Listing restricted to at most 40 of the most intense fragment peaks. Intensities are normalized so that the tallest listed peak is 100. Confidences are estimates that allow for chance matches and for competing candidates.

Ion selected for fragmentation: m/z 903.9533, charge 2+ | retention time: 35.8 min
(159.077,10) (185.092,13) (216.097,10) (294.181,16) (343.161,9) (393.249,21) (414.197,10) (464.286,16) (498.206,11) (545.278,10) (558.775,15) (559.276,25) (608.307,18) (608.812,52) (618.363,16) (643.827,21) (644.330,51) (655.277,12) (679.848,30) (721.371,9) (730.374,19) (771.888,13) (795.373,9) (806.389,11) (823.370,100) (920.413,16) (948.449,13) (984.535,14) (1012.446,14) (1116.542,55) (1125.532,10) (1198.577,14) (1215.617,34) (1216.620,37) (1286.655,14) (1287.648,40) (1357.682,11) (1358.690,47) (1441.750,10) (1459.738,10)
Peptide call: NTSASHGPAPPVVAATTSAA
Certainty: strong
Lower-ranked matches: none
Chemical formula: C76H123N23O28; Mass error: +0.7 ppm; Share of listed intensity explained: 53%; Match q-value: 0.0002; Order taken from the database: N1-T2, S3-G7, P8-A9, P11-V12, T16-A20
Ion assignments: int(SA) 159.077, b2 216.097, int(PPV) 294.181, int(PPVV) 393.249, int(PPVVA) 464.286, b12++ 558.775, b13++ 608.307, b14++ 643.827, b7 655.277, b17-NH3++ 771.888, a9 795.373, b9 823.370, b10 920.413, y11 984.535, b12 1116.542, b13-NH3 1198.577, b13 1215.617, b13 M+1 1216.620, b14 1286.655, b15 1357.682

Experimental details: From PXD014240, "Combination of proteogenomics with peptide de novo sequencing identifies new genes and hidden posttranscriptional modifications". Species: Sordaria macrospora. Recorded for this sample: strain: R19027 (wild type); genotype: wild type; genome: PRJNA391581; material: mycelium; time: 7 days; medium: BMM liquid medium; method: trypsin digestion, pH 8. Enzyme used for proteolysis: trypsin.